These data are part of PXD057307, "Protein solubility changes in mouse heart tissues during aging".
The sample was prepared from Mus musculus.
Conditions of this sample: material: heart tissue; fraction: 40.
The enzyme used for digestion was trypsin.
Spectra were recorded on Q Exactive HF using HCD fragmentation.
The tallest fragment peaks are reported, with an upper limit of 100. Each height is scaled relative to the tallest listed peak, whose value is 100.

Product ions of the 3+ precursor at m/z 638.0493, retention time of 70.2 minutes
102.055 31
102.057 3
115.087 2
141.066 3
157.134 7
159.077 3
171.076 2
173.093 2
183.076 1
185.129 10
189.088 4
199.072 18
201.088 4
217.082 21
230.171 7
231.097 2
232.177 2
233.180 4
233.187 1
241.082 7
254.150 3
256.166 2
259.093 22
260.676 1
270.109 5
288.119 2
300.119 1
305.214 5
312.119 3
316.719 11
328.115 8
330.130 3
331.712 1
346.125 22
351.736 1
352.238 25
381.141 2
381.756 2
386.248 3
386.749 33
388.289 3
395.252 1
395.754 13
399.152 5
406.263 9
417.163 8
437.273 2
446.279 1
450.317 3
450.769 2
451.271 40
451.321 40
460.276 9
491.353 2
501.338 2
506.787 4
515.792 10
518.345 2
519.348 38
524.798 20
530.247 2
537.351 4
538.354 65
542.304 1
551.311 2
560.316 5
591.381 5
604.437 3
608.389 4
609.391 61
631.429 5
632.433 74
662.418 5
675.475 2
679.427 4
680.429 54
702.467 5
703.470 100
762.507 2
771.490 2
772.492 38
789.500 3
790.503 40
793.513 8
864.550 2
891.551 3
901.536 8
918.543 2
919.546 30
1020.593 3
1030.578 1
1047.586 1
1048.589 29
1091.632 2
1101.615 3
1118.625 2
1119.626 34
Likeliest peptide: (tmtpro)-TLLASEEAIAASK(tmtpro)
Posterior probability: 99%
Molecular formula: C72[13C]14H148N16[15N]4O27
Monoisotopic mass: 1911.1174 Da
Mass error: +4.5 ppm
Protein match: Myomesin-1 (Myom1, Q62234)
Location: 181-193
Protein's organism: Mus musculus
Precursor neutral mass: 1911.126 Da
Order not shown by the fragments: none
Annotation:
* 102.055 = Imm-E
* 141.066 = int(AS-H2O)
* 157.134 = int(LA-CO)
* 159.077 = int(AS)
* 173.093 = int(EA-CO)
* 183.076 = int(EA-H2O)
* 185.129 = int(LA)
* 189.088 = int(SE-CO)
* 199.072 = int(SE-H2O)
* 201.088 = int(EA)
* 217.082 = int(SE)
* 231.097 = int(EE-CO)
* 241.082 = int(EE-H2O)
* 256.166 = int(AIA)
* 259.093 = int(EE)
* 260.676 = y2-H2O++
* 270.109 = int(ASE-H2O)
* 288.119 = int(ASE)
* 305.214 = cleaved tag
* 312.119 = int(EEA-H2O)
* 328.115 = int(SEE-H2O)
* 330.130 = int(EEA)
* 331.712 = y4-H2O++
* 346.125 = int(SEE)
* 406.263 = b1
* 417.163 = int(ASEE)
* 451.321 = y1
* 491.353 = a2
* 501.338 = b2-H2O
* 519.348 = b2
* 538.354 = y2
* 591.381 = y3-H2O
* 604.437 = a3
* 609.391 = y3
* 632.433 = b3
* 662.418 = y4-H2O
* 675.475 = a4
* 680.429 = y4
* 703.470 = b4
* 762.507 = a5
* 772.492 = b5-H2O
* 790.503 = b5
* 793.513 = y5
* 864.550 = y6
* 891.551 = a6
* 901.536 = b6-H2O
* 919.546 = b6
* 1020.593 = a7
* 1030.578 = b7-H2O
* 1048.589 = b7
* 1091.632 = a8
* 1101.615 = b8-H2O
* 1119.626 = b8